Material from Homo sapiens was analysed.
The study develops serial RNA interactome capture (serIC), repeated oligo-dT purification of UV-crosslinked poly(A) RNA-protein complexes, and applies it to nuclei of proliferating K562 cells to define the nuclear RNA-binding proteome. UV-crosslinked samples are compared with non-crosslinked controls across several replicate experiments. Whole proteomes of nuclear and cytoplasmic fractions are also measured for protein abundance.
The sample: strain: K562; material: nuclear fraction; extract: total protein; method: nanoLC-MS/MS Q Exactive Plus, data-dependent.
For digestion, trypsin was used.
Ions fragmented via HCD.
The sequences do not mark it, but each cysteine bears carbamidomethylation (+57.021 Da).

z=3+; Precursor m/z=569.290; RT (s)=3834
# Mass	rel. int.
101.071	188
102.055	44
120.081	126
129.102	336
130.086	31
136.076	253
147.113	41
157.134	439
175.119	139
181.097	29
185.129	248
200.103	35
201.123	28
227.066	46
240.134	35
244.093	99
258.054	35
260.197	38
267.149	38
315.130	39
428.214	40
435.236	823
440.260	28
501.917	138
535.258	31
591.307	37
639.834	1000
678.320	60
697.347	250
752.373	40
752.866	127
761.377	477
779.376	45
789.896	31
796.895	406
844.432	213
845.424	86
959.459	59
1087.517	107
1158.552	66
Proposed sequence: LAQDPYRLAQDPYR
Certainty: 90%
Mods: none
Elemental formula: C76H116N22O23
Theoretical neutral mass: 1704.8584 Da
Share of listed intensity explained: 78%
Bond coverage: 9 of 13
Protein's organism: Homo sapiens
Matched peaks: 101.071 immonium Q, 136.076 immonium Y, 157.134 a2, 175.119 y1, 185.129 b2, 200.103 int(AQ), 244.093 int(QD), 315.130 int(AQD), 428.214 b4, 435.236 y3, 591.307 y9^2, 639.834 y10^2, 678.320 y5, 697.347 y11^2, 752.373 y12-H2O^2, 752.866 y12-NH3^2, 761.377 y12^2, 796.895 y13^2, 844.432 b7